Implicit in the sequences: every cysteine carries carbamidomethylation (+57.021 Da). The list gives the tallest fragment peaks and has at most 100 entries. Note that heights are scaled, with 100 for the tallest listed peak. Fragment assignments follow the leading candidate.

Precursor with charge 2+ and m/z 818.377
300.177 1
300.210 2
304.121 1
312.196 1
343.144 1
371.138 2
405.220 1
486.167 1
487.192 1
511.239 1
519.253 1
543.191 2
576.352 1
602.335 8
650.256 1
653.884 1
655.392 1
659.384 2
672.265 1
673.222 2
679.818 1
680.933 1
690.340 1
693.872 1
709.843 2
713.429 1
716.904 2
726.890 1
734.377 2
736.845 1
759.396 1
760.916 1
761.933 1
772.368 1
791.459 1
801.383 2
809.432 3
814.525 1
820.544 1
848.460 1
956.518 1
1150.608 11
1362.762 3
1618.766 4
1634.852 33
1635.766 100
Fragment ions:
  602.335 y5
  371.138 b3 +CN[Ammonia-loss]I
  486.167 b4 +D
  543.191 b5 +G
  343.144 a3
Best hit: CN[Ammonia-loss]IDGEFSKGELQR [40%]; else anything else [60%]

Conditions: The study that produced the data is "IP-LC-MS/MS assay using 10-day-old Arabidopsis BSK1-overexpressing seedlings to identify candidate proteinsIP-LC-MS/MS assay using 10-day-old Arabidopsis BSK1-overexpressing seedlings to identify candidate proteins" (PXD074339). The specimen is from Arabidopsis thaliana. Recorded for this sample: material: seedlings; time: 10 days; extract: anti-GFP immunoprecipitation. Peptides were generated by digestion with trypsin. Instrument: timsTOF Pro; fragmentation: CID.